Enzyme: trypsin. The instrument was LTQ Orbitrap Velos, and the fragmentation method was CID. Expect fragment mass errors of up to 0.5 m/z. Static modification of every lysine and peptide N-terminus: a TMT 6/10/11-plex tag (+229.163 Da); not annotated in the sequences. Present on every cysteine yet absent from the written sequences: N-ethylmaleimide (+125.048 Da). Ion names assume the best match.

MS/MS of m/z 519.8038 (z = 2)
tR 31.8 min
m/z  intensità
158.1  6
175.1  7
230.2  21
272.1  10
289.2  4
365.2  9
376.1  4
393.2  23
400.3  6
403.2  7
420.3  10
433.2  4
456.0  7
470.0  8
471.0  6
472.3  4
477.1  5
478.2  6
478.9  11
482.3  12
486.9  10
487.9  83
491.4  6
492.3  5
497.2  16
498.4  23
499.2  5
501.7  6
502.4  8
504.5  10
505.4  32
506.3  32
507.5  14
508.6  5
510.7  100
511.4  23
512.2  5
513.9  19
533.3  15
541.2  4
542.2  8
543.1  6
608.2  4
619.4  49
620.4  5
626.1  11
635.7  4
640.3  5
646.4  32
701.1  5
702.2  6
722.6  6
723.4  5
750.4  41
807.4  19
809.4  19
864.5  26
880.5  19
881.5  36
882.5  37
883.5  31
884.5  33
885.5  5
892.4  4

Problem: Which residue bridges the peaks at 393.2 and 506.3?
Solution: The interval measures 113.1 and matches leucine or isoleucine (L/I), residue mass 113.1.

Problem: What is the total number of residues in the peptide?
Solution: Its length is 7 residues.

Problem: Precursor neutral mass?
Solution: It comes to 1037.593 Da, via (m/z − 1.00728) × 2.

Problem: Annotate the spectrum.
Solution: 175.1 y1 +R; 289.2 y3 +GG; 420.3 y4 +M; 533.3 y5 +L; 646.4 y6 +L; 393.2 b1 +Y; 506.3 b2 +L; 619.4 b3 +L; 750.4 b4 +M; 807.4 b5 +G; 864.5 b6 +G; 158.1 y1-NH3; 272.1 y3-NH3; 403.2 y4-NH3; 365.2 a1; 478.2 a2; 510.7 p-H2O(2+); 507.5 b2 iso1; 620.4 b3 iso1

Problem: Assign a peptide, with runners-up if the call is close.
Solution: YLLMGGR
Est. probability: 99%
Not ruled out: none in contention

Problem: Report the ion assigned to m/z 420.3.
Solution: The peak at m/z 420.3 comes from y4, that is, the last 4 residues (MGGR), charge 1+.